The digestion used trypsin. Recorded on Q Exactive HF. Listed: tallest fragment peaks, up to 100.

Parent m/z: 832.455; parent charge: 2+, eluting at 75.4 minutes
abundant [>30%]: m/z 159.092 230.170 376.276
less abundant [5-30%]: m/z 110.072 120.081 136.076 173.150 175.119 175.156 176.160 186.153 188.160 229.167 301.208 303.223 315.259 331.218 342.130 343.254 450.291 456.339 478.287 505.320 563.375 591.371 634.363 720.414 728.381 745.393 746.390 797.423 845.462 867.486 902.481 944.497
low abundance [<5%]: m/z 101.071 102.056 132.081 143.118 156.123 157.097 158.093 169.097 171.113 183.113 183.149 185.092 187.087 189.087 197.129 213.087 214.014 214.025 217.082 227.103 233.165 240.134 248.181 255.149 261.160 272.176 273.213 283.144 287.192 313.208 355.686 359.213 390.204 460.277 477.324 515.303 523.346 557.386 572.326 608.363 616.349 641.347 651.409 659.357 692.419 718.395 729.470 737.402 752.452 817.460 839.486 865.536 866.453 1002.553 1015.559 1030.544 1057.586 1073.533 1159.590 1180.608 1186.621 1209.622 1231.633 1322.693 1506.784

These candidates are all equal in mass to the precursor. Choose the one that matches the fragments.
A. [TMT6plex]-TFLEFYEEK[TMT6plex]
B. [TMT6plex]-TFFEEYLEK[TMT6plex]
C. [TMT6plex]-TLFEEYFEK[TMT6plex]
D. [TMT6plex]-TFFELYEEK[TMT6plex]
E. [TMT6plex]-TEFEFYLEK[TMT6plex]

Choose A, [TMT6plex]-TFLEFYEEK[TMT6plex].

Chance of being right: 99%
Annotated peaks: [(102.056, "Imm-E"), (120.081, "Imm-F"), (136.076, "Imm-Y"), (230.170, "whole tag"), (303.223, "a1"), (331.218, "b1"), (376.276, "y1"), (390.204, "internal FLE"), (450.291, "a2"), (460.277, "b2-H2O"), (478.287, "b2"), (505.320, "y2"), (563.375, "a3"), (591.371, "b3"), (616.349, "y3-H2O"), (634.363, "y3"), (692.419, "a4"), (720.414, "b4"), (797.423, "y4"), (839.486, "a5"), (867.486, "b5"), (944.497, "y5"), (1002.553, "a6"), (1030.544, "b6"), (1073.533, "y6"), (1159.590, "b7"), (1186.621, "y7")]